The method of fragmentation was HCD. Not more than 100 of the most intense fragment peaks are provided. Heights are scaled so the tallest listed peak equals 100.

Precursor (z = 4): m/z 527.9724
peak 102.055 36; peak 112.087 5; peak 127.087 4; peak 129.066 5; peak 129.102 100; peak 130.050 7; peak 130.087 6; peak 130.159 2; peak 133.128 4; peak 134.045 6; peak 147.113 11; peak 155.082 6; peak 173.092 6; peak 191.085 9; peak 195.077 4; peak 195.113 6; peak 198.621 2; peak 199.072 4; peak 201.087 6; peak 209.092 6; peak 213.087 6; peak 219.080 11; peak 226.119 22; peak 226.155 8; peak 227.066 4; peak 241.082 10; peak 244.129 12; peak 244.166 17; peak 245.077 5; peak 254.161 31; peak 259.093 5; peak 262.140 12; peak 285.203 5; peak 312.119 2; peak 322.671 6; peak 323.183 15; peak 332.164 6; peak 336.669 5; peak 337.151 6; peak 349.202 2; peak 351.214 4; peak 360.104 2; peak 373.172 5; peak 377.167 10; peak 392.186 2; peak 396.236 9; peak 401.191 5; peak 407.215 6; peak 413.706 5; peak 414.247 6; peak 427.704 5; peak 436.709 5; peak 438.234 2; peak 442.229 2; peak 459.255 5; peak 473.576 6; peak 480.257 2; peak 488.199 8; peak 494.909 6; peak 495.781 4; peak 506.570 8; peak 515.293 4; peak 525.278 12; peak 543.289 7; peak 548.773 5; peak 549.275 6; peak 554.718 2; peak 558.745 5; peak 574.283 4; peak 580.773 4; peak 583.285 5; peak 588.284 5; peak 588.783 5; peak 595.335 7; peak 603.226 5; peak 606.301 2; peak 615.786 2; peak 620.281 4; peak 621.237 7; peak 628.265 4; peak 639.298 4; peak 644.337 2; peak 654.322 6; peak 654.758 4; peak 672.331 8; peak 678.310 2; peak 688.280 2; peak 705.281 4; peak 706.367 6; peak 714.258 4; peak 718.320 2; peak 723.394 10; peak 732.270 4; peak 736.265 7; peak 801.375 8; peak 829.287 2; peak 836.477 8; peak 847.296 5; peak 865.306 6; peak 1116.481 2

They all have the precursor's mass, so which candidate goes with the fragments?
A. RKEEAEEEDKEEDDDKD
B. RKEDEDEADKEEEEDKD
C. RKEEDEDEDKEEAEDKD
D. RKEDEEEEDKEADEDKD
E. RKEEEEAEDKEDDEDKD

Select E (RKEEEEAEDKEDDEDKD). Count the b and y ions that match: 12 for A, 5 for B, 6 for C, 6 for D and 18 for E.

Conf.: near certain
Ions assigned: [(102.055, "imm E"), (112.087, "imm R-NH3"), (134.045, "y1"), (198.621, "b3-H2O 2+"), (244.129, "y2-H2O"), (262.140, "y2"), (285.203, "b2"), (336.669, "b5 2+"), (360.104, "internal EDD"), (373.172, "internal EDK"), (377.167, "y3"), (392.186, "b6-H2O 2+"), (396.236, "b3-H2O"), (401.191, "b6 2+"), (414.247, "b3"), (427.704, "b7-H2O 2+"), (436.709, "b7 2+"), (488.199, "y4-H2O"), (515.293, "a4"), (525.278, "b4-H2O"), (543.289, "b4"), (554.718, "y9 2+"), (558.745, "b9 2+"), (603.226, "y5-H2O"), (621.237, "y5"), (644.337, "a5"), (654.322, "b5-H2O"), (654.758, "y11 2+"), (672.331, "b5"), (678.310, "b11-H2O 2+"), (736.265, "y6"), (801.375, "b6"), (847.296, "y7-H2O"), (865.306, "y7"), (1116.481, "b9")]